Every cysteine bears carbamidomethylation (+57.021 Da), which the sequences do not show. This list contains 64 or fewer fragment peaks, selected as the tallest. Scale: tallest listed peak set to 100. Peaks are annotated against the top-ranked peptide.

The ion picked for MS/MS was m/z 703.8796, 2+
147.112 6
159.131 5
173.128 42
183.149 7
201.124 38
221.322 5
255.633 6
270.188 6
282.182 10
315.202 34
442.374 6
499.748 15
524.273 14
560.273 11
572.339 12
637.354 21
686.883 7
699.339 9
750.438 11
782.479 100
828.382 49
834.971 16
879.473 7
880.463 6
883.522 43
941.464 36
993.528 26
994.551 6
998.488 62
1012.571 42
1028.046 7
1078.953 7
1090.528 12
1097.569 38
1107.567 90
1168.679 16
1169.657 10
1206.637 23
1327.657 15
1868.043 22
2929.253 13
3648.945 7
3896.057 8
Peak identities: y1 147.112 | y4 524.273 | y5 637.354 | y6 750.438 | y7 879.473 | y8 993.528 | y9 1107.567 | y10 1206.637 | b2 201.124 | y9-NH3 1090.528 | b3-H2O 282.182 | a2 173.128
Candidate: VTVNNEIITFEK
Probability correct: 99%
Formula: C63H103N15O21 | Error: -0.5 ppm | Intensity explained: 32% | Bond coverage: 8 of 11 | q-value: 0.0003 | Protein match: Acetyl-CoA carboxylase (pod-2, H2L0M0) | Position in protein: 782-793 | Measured neutral mass: 1405.745 Da | Order not shown by the fragments: V1-T2, T9-E11

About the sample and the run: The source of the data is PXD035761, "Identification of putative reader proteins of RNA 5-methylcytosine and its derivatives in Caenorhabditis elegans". Sample from Caenorhabditis elegans. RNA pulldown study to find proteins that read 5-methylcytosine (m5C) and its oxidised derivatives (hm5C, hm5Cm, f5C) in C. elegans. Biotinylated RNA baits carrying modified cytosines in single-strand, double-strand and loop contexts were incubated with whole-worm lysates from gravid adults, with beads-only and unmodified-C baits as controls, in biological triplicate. Conditions of this sample: material: whole worm lysate, RNA bait pulldown; time: gravid adult; medium: NGM plates with E. coli HB101. Enzyme: trypsin. The instrument in this experiment was Q Exactive. The software merged each recognised isotope cluster into one peak at charge 1.